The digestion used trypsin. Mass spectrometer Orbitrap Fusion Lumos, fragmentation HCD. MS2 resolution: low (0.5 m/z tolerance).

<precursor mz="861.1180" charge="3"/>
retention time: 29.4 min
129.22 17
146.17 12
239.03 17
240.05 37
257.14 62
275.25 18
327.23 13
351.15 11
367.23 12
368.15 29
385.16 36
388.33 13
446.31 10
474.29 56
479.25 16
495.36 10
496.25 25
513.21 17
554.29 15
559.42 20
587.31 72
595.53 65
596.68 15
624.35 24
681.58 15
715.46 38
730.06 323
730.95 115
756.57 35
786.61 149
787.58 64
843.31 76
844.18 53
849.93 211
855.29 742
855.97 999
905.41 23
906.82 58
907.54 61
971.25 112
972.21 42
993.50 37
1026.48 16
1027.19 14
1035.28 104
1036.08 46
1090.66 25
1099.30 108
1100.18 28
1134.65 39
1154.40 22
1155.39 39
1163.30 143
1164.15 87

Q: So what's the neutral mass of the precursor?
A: 2580.332 Da, obtained as 3 × (m/z − 1.00728).

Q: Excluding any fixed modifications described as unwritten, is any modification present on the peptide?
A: No, none to report.

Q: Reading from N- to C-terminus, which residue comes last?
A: R, arginine.

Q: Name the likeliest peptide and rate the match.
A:
1. QQQQQQQILPGDRKPLYHYGR: 99%

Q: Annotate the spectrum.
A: b2-NH3 = 240.05, b2 = 257.14, b3-NH3 = 368.15, b3 = 385.16, b4-NH3 = 496.25, y9^2+ = 595.53, b5-NH3 = 624.35, y12^2+ = 730.06, y13^2+ = 786.61, y14^2+ = 843.31, precursor-H2O^3+ = 855.29, y7 = 905.41, y16^2+ = 971.25, b8-NH3 = 993.50, y17^2+ = 1035.28, y18^2+ = 1099.30, y19^2+ = 1163.30

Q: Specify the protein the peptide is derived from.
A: Misshapen-like kinase 1 (Mink1, Q9JM52), residues 491 to 511.

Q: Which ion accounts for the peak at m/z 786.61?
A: m/z 786.61: y13^2+, the last 13 residues (LPGDRKPLYHYGR), charge 2+.

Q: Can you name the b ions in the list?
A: b2 and b3.

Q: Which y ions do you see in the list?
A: y7, y9, y12, y13, y14, y16, y17, y18 and y19.